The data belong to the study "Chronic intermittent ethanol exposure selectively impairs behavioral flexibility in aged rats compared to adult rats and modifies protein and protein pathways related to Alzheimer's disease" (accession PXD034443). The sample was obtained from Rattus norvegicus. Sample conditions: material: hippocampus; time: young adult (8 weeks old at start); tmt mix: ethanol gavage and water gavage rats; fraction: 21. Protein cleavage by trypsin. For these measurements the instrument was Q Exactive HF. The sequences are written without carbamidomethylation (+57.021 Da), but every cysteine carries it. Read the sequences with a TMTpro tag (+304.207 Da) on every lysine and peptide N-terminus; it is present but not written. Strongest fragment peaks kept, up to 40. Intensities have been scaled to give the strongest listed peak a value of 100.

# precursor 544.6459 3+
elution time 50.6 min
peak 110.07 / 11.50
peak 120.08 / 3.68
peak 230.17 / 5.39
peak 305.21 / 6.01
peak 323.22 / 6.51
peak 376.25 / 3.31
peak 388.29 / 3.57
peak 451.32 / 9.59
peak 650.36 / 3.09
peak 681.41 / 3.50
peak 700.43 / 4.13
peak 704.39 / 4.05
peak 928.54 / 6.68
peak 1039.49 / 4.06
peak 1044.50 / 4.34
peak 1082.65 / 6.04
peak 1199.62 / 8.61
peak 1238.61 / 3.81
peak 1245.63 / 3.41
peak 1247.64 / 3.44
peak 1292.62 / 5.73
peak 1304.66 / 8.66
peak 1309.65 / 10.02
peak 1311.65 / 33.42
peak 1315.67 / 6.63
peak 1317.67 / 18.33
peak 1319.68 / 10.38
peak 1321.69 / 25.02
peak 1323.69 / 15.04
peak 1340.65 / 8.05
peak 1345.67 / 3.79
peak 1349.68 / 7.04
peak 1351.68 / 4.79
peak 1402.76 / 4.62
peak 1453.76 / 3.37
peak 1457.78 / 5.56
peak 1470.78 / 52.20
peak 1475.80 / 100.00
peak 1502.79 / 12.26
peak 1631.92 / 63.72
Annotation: nothing assigned
Peptide: not identified